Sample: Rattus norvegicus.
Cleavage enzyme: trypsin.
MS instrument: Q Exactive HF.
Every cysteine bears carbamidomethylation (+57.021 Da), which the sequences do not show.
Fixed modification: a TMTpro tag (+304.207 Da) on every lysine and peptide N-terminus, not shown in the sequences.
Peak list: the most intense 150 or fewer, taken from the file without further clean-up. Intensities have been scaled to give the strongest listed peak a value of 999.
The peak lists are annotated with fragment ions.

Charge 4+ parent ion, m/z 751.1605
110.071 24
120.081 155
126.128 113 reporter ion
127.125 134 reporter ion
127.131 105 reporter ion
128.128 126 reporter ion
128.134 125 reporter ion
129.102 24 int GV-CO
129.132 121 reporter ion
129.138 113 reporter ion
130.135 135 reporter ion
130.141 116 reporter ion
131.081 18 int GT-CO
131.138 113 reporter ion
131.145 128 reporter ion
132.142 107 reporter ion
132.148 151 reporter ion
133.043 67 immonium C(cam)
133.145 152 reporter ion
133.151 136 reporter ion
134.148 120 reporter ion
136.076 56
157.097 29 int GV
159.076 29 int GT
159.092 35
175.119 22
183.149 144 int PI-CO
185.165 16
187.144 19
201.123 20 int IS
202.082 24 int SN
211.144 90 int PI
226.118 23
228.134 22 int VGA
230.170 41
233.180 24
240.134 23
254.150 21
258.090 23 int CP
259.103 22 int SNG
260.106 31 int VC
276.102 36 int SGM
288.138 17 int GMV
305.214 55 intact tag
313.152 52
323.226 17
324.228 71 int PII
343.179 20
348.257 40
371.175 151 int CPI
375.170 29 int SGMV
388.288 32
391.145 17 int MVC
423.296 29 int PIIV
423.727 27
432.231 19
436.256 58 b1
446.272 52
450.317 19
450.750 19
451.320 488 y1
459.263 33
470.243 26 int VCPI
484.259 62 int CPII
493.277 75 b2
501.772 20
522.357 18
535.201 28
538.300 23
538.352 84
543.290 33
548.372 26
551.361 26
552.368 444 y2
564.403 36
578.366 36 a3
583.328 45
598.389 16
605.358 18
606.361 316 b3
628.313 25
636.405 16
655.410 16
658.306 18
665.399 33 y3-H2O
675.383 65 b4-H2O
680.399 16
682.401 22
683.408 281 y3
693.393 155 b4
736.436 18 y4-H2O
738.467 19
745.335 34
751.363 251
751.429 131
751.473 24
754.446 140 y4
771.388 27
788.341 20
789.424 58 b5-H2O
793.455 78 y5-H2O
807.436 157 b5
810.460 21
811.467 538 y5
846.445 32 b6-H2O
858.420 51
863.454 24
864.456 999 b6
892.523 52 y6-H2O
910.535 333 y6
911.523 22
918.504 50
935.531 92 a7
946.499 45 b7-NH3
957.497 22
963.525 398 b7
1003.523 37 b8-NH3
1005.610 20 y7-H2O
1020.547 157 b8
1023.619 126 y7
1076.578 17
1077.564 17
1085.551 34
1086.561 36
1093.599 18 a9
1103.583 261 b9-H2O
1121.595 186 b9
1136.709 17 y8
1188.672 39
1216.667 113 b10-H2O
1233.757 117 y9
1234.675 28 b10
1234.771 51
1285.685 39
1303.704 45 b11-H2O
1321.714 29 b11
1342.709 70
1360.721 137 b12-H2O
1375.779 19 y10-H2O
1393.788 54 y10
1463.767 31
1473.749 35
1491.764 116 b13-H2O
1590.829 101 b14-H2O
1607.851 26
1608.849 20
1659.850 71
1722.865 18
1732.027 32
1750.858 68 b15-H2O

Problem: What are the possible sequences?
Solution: MGISNGVGTLSGMVCPIIVGAMTK
Conf.: very high, 98%

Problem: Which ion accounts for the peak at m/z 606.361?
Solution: At m/z 606.361 the ion is b3, which denotes the first 3 residues (MGI), charge 1+.